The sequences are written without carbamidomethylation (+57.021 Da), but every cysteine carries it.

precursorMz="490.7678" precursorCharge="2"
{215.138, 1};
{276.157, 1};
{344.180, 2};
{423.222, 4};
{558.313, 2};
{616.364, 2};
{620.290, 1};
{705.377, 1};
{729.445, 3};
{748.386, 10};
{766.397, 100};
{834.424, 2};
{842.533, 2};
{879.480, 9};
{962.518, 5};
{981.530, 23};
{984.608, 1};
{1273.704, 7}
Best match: TIEK[+86.0368]FEK
Est. probability: 90%
Modified residues: hydroxyisobutyrylation on K4; Chemical formula: C45H73N9O15; Matched intensity: 76%; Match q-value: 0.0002; Order taken from the database: none
Annotation: y5 = 766.397, y5-H2O = 748.386, y6 = 879.480, y3 = 423.222, b6 = 834.424, b3 = 344.180, b4 = 558.313, int(EK[+86.0368]FE) = 620.290, b2 = 215.138, y2 = 276.157, b5 = 705.377

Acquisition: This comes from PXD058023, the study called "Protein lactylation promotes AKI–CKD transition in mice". The sample is from Mus musculus. Sample conditions: material: kidney. The proteins underwent trypsin digestion. Mass spectrometer used: timsTOF Pro. Fragment peaks have been charge-reduced to 1+ wherever their charge could be determined.